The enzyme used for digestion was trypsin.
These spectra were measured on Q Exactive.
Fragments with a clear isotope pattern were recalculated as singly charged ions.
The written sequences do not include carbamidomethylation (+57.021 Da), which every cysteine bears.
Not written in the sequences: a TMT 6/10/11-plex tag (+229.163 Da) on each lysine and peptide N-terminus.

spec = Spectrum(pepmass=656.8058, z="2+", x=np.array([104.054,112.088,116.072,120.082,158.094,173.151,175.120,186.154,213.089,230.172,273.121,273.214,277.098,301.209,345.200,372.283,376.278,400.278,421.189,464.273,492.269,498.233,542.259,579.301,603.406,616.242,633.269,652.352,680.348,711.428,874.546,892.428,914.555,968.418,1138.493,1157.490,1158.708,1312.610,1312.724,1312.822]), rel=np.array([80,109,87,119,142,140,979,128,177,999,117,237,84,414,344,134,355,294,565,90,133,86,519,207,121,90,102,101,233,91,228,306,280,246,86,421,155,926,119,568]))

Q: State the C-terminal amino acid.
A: Arginine (R)

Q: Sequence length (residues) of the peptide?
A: Residue count: 9.

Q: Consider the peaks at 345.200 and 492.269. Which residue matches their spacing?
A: With a residue mass of 147.068, phenylalanine (F) matches the gap of 147.069.

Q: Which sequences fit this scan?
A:
1) DFSTPDMDR [near certain]

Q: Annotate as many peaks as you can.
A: y1 = 175.120 | y3 = 421.189 | y5 = 633.269 | y8 = 968.418 | b1 = 345.200 | b2 = 492.269 | b3 = 579.301 | b4 = 680.348 | b6 = 892.428 | b8 = 1138.493 | y1-17 = 158.094 | y2-17 = 273.121 | y5-17 = 616.242 | a2 = 464.273 | a4 = 652.352 | prec = 1312.610 | Imm-M = 104.054 | Imm-R-17 = 112.088 | Imm-F = 120.082 | cleaved tag = 230.172

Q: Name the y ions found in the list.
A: y1, y3, y5 and y8.

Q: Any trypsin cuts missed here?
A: It has none.

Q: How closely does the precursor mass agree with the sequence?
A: Since the calculated m/z is 656.8057, the error works out to +0.2 ppm.